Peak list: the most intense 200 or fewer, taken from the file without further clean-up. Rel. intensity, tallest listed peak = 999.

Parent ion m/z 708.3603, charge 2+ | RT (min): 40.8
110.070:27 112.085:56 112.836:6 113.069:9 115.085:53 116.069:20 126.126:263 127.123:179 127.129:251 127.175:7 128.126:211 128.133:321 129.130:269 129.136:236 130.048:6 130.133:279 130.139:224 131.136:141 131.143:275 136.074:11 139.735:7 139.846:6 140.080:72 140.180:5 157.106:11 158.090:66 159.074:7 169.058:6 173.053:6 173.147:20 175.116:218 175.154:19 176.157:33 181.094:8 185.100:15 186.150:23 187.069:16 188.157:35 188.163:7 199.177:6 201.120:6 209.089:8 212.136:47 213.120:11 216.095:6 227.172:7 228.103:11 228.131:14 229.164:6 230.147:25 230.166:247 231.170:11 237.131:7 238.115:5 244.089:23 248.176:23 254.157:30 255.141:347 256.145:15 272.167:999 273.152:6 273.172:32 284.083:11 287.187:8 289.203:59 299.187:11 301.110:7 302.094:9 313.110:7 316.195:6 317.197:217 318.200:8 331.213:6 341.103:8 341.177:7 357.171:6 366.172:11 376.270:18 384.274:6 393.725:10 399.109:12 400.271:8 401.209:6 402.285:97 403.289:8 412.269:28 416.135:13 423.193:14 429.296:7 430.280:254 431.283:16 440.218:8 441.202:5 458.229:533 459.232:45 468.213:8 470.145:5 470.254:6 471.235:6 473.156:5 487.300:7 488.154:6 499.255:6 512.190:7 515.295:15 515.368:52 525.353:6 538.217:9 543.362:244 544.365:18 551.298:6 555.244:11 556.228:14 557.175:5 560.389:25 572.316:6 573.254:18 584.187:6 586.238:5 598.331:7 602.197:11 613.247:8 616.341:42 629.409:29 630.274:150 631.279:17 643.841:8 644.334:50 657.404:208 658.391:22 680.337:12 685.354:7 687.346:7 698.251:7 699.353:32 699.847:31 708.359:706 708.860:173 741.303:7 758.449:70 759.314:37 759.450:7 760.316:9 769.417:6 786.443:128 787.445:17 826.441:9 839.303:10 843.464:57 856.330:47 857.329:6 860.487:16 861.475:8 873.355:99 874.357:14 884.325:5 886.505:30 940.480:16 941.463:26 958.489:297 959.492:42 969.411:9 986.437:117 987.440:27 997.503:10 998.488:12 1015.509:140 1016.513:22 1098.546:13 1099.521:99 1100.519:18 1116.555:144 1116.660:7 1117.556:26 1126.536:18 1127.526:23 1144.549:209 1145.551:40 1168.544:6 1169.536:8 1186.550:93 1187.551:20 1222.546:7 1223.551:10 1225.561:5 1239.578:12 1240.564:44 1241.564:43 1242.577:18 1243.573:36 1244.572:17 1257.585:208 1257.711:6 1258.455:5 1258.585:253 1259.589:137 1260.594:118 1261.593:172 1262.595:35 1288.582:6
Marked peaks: y2 = 272.167, p^2+ = 708.359, y4 = 458.229, y2-NH3 = 255.141, reporter ion = 128.133, b7 = 958.489, reporter ion = 130.133, reporter ion = 131.143, reporter ion = 129.130, reporter ion = 126.126, b2 = 430.280, reporter ion = 127.129, cleaved tag = 230.166, b3 = 543.362, reporter ion = 129.136, reporter ion = 130.139, y1 = 175.116, b1 = 317.197, reporter ion = 128.126, b9 = 1144.549, b4 = 657.404, reporter ion = 127.123, p^2+ isotope = 708.860, y6 = 630.274, a9 = 1116.555, reporter ion = 131.136, b8 = 1015.509, b5 = 786.443, y9 = 986.437, y10 = 1099.521, y8 = 873.355, a2 = 402.285, a5 = 758.449, y1-NH3 = 158.090, a1 = 289.203, b6 = 843.464, imm. R-NH3 = 112.085, a3 = 515.368, y8-NH3 = 856.330, y4 isotope = 459.232, b7 isotope = 959.492, b9 isotope = 1145.551, y7 = 759.314, p-H2O^2+ = 699.353, y2 isotope = 273.172, p-NH3^2+ = 699.847, y2-H2O = 254.157, a4 = 629.409, b2-H2O = 412.269, y9 isotope = 987.440, b7-NH3 = 941.463, a9 isotope = 1117.556, NE internal = 244.089, b9-NH3 = 1127.526, b8 isotope = 1016.513, b3 isotope = 544.365, y5 = 573.254, y10 isotope = 1100.519, b9-H2O = 1126.536, b5 isotope = 787.445, y6 isotope = 631.279, b7-H2O = 940.480, EG internal = 187.069, b2 isotope = 431.283, y2-NH3 isotope = 256.145, y5-NH3 = 556.228, y8 isotope = 874.357, LN internal = 228.131, NEGD internal = 416.135, b8-NH3 = 998.488, y1-H2O = 157.106, y5-H2O = 555.244, EGD-H2O internal = 284.083, cleaved tag isotope = 231.170, b8-H2O = 997.503, EGD internal = 302.094, y9-NH3 = 969.411, b6-NH3 = 826.441, y7 isotope = 760.316, a2 isotope = 403.289, y6-NH3 = 613.247, b1 isotope = 318.200, y4-H2O = 440.218, NEG internal = 301.110, a5 isotope = 759.450, y7-H2O = 741.303, LL internal = 227.172, EG-CO internal = 159.074, NE-CO internal = 216.095, LNE internal = 357.171, b5-NH3 = 769.417, y8-NH3 isotope = 857.329, y3 = 401.209, GD internal = 173.053, LL-CO internal = 199.177, LLNE internal = 470.254, b3-H2O = 525.353, EG-H2O internal = 169.058, y4-NH3 = 441.202
Best candidate: (+229.16)-SLLNEGDGEPR [99%]
Modified residues: a TMT 6/10/11-plex tag on the N-terminus; Monoisotopic mass: 1414.7255 Da; Organism: Mus musculus; Precursor neutral mass: 1414.706 Da; Order not fixed by the main ion series: none

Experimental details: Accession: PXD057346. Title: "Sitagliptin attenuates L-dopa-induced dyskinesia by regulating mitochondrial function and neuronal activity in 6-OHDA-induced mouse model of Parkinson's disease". Sample origin: Mus musculus. Sample details: run type: fraction series; material: striatum; mixed conditions: vehicle + L-dopa and sitagliptin + L-dopa; fraction: fraction 01. The digest was prepared with trypsin. Fragment spectra were generated by HCD and measured on Orbitrap Exploris 240.